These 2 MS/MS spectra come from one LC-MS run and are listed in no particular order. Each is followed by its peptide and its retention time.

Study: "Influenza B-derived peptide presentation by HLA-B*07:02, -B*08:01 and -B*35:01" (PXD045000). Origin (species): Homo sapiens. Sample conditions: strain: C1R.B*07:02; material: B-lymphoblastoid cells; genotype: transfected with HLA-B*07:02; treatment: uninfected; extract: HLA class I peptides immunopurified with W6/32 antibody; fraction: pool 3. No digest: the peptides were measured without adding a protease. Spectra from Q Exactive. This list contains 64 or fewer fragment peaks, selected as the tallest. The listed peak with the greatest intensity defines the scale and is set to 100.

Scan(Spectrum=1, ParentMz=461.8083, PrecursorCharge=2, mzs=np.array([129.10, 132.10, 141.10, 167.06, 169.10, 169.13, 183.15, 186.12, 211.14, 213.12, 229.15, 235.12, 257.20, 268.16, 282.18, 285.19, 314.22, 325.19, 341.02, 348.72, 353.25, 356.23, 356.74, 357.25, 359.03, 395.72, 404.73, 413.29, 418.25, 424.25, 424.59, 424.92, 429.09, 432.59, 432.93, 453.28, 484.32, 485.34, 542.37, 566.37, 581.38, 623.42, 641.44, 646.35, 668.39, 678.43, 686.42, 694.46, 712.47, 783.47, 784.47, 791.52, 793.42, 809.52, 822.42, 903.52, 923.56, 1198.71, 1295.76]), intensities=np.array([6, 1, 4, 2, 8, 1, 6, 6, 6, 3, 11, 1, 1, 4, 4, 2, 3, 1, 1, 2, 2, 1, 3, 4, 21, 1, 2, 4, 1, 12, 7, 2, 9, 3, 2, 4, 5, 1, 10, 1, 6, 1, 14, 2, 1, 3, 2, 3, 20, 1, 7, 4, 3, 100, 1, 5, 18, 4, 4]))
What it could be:
1. LPAVGKKPL | near certain, 99%
Assignments:
y1	132.10
internal-PA-CO	141.10
internal-PA	169.10
a2	183.15
internal-GK	186.12
b2	211.14
y2	229.15
internal-KK	257.20
internal-PAV	268.16
b3	282.18
internal-VGK	285.19
internal-GKK	314.22
internal-PAVG	325.19
internal-AVGK	356.23
y7++	356.74
y3	357.25
internal-VGKK	413.29
internal-PAVGK	453.28
y4	485.34
y5	542.37
b6	566.37
internal-PAVGKK	581.38
y6	641.44
b7	694.46
y7	712.47
b8	791.52
y8	809.52
Recorded at 27.2 min

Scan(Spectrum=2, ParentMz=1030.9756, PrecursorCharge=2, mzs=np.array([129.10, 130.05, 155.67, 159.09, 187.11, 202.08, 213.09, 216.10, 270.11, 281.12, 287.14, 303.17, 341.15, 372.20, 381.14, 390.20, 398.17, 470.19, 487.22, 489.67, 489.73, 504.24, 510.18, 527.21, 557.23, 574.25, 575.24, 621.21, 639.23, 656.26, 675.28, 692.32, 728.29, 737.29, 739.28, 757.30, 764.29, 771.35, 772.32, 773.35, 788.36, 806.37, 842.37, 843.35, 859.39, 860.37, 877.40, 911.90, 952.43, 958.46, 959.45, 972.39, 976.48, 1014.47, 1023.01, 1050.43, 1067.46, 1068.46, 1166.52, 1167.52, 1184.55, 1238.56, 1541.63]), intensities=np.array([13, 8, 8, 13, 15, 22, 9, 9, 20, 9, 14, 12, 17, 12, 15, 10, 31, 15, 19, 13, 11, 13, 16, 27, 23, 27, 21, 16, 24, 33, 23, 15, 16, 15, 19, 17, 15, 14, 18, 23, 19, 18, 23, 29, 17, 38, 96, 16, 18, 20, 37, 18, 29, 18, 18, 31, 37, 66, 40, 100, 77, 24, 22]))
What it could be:
1. GPDQEETNTLVANTSNSNGL | near certain, 99%
Assignments:
internal-SN	202.08
internal-PD	213.09
internal-TN	216.10
b3	270.11
internal-ANT	287.14
y3	303.17
internal-PDQ	341.15
b4-NH3	381.14
y4	390.20
b4	398.17
y5-NH3	487.22
y5	504.24
b5-NH3	510.18
b5	527.21
y6-NH3	574.25
b6-NH3	639.23
b6	656.26
y7	692.32
b7-H2O	739.28
b7	757.30
y8-H2O	788.36
y8	806.37
y9-H2O	859.39
y9-NH3	860.37
y9	877.40
y10-H2O	958.46
y10-NH3	959.45
b9	972.39
y10	976.48
b10-H2O	1067.46
b10-NH3	1068.46
b11-H2O	1166.52
b11-NH3	1167.52
b11	1184.55
b12-NH3	1238.56
Recorded at 51.4 min